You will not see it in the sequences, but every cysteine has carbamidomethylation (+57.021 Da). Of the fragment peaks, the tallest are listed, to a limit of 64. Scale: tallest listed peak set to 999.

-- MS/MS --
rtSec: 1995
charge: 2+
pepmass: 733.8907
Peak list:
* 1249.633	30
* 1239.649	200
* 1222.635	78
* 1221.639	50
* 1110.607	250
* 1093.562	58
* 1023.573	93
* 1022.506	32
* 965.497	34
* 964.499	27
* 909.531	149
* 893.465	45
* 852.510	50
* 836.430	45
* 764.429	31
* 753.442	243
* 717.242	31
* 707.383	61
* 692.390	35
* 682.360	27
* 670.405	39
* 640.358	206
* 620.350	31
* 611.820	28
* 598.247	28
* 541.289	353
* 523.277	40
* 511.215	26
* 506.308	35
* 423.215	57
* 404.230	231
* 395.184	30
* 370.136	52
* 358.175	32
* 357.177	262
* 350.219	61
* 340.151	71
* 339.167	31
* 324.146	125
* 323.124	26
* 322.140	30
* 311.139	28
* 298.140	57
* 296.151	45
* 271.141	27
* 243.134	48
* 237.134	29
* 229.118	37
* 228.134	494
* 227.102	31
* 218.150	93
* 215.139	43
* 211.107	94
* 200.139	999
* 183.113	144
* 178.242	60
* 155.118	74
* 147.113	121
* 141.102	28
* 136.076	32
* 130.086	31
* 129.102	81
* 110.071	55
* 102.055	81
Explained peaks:
  147.11 y1 +K
  218.15 y2 +A
  404.23 y3 +W
  541.29 y4 +H
  640.36 y5 +V
  753.44 y6 +I
  852.51 y7 +V
  909.53 y8 +G
  1023.57 y9 +N
  1110.61 y10 +S
  1239.65 y11 +E
  228.13 b2 +NL
  357.18 b3 +E
  1249.63 b11
  129.10 y1-H2O
  130.09 y1-NH3
  1221.64 y11-H2O
  611.82 y11-NH3++
  211.11 b2-NH3
  339.17 b3-H2O
  340.15 b3-NH3
  598.25 b6-NH3
  523.28 b10-H2O++
  200.14 a2
  215.14 LE-CO internal
  237.13 VH internal
  243.13 LE internal
  271.14 NGV internal
  296.15 HW-CO internal
  324.15 HW internal
  350.22 IVH internal
  358.18 SNGV internal
  395.18 HWA internal
  423.22 VHW internal
  102.06 imm. E
  110.07 imm. H
Ranking:
1. NLESNGVIVHWAK (99%)
Modified residues: none
Cleavages seen: 11 of 12
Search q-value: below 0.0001
Residues the ladder does not order: N1-L2

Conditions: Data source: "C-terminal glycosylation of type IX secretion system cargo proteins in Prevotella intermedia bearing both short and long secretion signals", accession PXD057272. Origin (species): Prevotella intermedia ATCC 25611 = DSM 20706. The protease here was trypsin. MS used: Orbitrap Fusion Lumos.